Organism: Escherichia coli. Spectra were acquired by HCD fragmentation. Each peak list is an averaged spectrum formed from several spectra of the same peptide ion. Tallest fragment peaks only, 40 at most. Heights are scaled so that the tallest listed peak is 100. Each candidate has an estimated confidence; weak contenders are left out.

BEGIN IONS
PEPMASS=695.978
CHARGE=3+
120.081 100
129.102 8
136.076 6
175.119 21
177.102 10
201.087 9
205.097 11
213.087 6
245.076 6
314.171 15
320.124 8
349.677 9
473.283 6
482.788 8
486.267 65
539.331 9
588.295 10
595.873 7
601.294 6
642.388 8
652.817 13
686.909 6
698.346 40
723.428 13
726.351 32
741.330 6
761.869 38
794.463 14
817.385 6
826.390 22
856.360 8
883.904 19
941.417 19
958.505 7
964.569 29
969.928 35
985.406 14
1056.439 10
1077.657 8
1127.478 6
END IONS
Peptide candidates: {"FGDDEAFEENVRLEMER": "99%"}
Elemental formula: C88H132N24O33S
Intensity explained: 44%
Backbone bonds with an ion: 7 of 16
From protein: Aconitate hydratase A (acnA, P25516)
Organism: Escherichia coli
Order taken from the database: D4-A6, E9-E16
Peak assignments: 175.12 [y1] | 588.30 [y9 2+] | 652.82 [y10 2+] | 726.35 [y11 2+] | 883.90 [y14 2+] | 941.42 [y15 2+] | 969.93 [y16 2+] | 205.10 [b2] | 320.12 [b3] | 177.10 [a2] | 201.09 [internal-EA] | 245.08 [internal-DE] | 120.08 [imm. F]